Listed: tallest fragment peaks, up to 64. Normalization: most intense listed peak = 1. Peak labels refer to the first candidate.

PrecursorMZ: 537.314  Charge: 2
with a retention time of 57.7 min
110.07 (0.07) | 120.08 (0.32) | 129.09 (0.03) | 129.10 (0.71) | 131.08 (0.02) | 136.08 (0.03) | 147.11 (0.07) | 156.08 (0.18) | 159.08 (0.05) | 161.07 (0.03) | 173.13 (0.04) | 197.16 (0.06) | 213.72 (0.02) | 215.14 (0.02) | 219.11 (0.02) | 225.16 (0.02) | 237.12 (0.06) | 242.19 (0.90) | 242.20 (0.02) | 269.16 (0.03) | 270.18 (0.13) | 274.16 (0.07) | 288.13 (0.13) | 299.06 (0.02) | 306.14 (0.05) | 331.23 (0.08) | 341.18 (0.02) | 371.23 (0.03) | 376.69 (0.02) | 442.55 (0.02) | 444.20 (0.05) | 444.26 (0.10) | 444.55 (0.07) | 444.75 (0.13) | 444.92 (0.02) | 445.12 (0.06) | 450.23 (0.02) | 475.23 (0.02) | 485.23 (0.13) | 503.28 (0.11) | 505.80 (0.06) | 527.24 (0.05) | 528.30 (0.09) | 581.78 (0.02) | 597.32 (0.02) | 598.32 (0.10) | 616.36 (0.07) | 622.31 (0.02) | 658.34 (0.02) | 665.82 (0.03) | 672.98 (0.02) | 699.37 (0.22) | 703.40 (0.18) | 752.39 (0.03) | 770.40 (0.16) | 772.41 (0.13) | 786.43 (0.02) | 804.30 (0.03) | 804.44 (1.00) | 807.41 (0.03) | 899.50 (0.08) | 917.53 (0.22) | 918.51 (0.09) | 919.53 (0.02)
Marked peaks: y1 = 147.11 | y3 = 331.23 | y5 = 503.28 | y6 = 616.36 | y7 = 703.40 | y8 = 804.44 | y9 = 917.53 | b2 = 270.18 | b3 = 371.23 | y8-H2O = 786.43 | a1 = 129.10 | a2 = 242.19 | p-H2O²⁺ = 528.30 | int(LT) = 215.14
Matches:
- (cam)-VLTSLGDAIK (85%)
Elemental formula: C47H84N12O16
Backbone bonds with an ion: 7 of 9
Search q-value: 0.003
Source protein: Hemoglobin subunit gamma-2 (HBG2, P69892)
Residues: 68-77
Protein's organism: Homo sapiens
Neutral mass: 1072.613 Da

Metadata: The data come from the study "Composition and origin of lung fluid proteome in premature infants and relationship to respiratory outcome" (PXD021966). Source organism: Homo sapiens. Experimental condition: material: tracheal aspirate; clinical group: intubated premature infant with lung injury. Protease for the digest: trypsin. MS/MS on Q Exactive, fragmentation by HCD.